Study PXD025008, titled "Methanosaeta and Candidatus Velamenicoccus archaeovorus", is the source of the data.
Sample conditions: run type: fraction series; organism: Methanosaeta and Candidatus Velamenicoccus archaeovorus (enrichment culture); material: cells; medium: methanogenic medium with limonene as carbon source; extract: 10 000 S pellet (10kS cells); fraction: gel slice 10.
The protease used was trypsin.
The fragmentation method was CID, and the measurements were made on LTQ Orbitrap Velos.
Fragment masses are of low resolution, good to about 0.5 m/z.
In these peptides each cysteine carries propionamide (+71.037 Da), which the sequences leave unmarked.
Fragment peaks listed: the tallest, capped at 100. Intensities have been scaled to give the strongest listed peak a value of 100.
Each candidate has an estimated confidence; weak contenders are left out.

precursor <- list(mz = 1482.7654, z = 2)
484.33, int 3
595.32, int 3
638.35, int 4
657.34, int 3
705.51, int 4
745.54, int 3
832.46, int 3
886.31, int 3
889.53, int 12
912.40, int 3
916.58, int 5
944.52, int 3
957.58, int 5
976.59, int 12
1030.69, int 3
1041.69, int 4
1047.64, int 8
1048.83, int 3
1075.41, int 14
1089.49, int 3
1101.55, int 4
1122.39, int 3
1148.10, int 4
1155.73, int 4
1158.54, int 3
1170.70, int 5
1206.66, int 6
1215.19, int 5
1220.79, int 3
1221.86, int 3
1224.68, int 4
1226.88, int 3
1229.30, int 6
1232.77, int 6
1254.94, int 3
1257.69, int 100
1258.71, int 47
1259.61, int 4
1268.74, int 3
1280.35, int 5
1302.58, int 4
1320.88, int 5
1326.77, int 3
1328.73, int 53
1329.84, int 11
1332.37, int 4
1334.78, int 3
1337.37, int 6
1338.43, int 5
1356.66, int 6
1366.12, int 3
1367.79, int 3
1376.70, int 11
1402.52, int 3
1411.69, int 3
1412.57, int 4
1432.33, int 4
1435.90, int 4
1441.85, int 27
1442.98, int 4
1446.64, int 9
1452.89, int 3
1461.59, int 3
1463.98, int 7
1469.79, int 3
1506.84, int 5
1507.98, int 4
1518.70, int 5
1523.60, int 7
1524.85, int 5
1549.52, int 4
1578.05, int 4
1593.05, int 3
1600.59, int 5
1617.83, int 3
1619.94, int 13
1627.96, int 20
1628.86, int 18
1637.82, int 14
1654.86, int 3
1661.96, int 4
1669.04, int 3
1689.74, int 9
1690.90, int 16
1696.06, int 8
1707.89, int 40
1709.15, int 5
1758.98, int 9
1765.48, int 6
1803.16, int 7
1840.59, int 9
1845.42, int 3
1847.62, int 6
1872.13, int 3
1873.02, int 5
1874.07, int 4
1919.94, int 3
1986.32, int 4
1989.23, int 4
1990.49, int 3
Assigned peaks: 705.51 y6; 889.53 y8; 976.59 y9; 1047.64 y10; 1048.83 y10 isotope; 1206.66 b11; 1215.19 y23²⁺; 1257.69 y12; 1258.71 y12 isotope; 1328.73 y13; 1329.84 y13 isotope; 1376.70 b13-H2O; 1441.85 y14; 1442.98 y14 isotope; 1627.96 y16; 1628.86 y16 isotope; 1689.74 b16-H2O; 1690.90 b16-NH3; 1707.89 b16; 1758.98 y17; 1872.13 y18
Interpretation: IFSSTDLESLLMGELAPLASAITSDINR - 0.90
Modifications: none
Molecular formula: C129H214N32O45S
Share of listed intensity explained: 54%
Bonds covered: 11 of 27